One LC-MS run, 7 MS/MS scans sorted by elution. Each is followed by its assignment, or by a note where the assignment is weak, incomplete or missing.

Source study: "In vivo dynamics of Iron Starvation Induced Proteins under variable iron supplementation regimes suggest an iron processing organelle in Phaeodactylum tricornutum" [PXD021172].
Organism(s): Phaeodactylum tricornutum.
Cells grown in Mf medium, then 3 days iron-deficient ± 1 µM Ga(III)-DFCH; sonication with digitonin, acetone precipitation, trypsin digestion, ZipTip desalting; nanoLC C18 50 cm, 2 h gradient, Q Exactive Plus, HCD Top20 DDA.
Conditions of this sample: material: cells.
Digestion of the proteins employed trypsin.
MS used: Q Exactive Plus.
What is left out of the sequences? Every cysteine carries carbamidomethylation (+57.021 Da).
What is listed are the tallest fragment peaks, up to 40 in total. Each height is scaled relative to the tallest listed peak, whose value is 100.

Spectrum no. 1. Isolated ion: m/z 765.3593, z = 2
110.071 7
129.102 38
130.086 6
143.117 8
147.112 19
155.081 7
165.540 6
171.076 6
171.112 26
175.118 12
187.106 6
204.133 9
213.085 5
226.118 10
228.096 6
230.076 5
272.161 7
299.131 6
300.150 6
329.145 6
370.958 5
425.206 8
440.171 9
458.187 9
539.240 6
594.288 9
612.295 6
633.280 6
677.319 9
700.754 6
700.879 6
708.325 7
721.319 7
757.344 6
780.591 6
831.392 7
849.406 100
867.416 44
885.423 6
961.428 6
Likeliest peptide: not identified

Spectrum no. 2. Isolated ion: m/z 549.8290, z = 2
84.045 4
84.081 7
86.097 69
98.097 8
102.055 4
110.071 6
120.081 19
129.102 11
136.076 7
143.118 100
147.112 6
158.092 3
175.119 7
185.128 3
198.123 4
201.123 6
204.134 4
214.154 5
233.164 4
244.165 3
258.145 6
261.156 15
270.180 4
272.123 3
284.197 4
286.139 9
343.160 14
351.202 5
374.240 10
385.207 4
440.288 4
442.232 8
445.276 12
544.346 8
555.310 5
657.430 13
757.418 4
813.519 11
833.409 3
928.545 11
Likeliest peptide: no confident match

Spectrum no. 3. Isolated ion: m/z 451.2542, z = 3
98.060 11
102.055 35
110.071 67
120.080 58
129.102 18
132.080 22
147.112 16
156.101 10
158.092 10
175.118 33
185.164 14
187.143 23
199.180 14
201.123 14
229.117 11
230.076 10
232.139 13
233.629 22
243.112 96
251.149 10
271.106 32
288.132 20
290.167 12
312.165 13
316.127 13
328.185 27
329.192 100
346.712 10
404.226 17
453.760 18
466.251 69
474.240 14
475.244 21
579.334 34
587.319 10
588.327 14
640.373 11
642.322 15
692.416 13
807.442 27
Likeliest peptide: no peptide assigned

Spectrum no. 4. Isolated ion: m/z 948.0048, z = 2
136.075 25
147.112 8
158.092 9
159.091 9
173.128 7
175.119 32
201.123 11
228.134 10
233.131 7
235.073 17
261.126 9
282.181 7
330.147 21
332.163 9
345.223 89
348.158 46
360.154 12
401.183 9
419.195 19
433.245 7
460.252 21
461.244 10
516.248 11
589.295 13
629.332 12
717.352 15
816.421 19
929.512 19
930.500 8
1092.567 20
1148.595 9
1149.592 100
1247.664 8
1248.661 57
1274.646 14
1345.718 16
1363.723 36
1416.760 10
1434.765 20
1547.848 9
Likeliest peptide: unidentified

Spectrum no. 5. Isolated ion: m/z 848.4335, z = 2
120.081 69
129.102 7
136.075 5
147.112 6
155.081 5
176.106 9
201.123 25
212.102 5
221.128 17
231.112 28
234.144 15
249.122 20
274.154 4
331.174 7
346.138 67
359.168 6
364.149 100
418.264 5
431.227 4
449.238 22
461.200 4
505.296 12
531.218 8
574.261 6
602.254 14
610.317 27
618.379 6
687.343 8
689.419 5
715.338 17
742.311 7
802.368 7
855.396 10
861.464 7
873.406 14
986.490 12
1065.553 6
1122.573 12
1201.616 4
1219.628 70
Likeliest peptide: unknown

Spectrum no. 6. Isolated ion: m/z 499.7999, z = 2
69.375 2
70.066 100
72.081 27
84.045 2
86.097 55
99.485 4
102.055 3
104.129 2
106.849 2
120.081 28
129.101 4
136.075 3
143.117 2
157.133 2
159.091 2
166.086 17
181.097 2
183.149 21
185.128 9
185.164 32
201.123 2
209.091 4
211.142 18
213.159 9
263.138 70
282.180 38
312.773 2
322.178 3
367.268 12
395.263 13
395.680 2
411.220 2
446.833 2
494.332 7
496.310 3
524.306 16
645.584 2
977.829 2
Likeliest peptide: no reliable match

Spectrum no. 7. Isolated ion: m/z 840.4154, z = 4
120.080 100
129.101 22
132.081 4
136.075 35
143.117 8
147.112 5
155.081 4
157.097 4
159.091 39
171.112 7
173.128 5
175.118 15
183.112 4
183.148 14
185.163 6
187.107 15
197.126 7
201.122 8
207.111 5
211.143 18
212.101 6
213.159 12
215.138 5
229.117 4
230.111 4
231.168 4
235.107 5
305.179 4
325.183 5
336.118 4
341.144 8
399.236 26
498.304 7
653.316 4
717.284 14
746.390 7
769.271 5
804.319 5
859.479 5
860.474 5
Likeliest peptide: no confident match